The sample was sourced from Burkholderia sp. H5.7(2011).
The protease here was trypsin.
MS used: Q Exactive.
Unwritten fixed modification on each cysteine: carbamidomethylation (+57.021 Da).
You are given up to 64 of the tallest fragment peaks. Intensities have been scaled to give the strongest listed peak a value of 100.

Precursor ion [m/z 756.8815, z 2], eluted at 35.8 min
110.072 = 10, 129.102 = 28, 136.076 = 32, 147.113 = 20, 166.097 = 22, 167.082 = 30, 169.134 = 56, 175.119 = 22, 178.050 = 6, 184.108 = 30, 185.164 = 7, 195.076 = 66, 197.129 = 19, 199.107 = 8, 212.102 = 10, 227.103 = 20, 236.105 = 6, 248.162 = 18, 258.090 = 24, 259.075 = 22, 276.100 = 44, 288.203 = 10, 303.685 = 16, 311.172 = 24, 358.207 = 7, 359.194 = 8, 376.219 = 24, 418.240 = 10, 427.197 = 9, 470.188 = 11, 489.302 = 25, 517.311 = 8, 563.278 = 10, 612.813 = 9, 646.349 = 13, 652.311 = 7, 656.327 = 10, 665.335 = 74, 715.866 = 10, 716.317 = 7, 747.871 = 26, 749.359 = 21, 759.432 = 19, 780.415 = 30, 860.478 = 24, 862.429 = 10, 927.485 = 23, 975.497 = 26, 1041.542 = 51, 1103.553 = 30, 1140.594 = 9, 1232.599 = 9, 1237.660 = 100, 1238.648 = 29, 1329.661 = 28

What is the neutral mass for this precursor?
1511.748 Da [(m/z − 1.00728) × 2].

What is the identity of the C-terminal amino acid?
That is lysine (K).

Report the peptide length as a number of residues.
Length: 12 residues.

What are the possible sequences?
QM[+15.9949]PVNFYQIQTK
Confidence: confident
Alternative assignments: none found

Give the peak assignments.
1237.660 (y10) | 1041.542 (y8) | 276.100 (b2) | 136.076 (Imm-Y) | 780.415 (y6) | 129.102 (y1-H2O) | 747.871 (precursor-H2O++) | 489.302 (y4) | 376.219 (y3) | 258.090 (b2-H2O) | 311.172 (internal-PVN) | 927.485 (y7) | 259.075 (b2-NH3) | 749.359 (internal-PVNFYQ) | 147.113 (y1) | 248.162 (y2) | 212.102 (b2-CH4SO) | 1140.594 (y9) | 359.194 (y3-NH3) | 716.317 (b6-NH3) | 358.207 (y3-H2O)

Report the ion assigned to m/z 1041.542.
The signal at m/z 1041.542 is annotated y8: the last 8 residues (NFYQIQTK), charge 1+.

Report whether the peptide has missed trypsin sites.
Count: 0.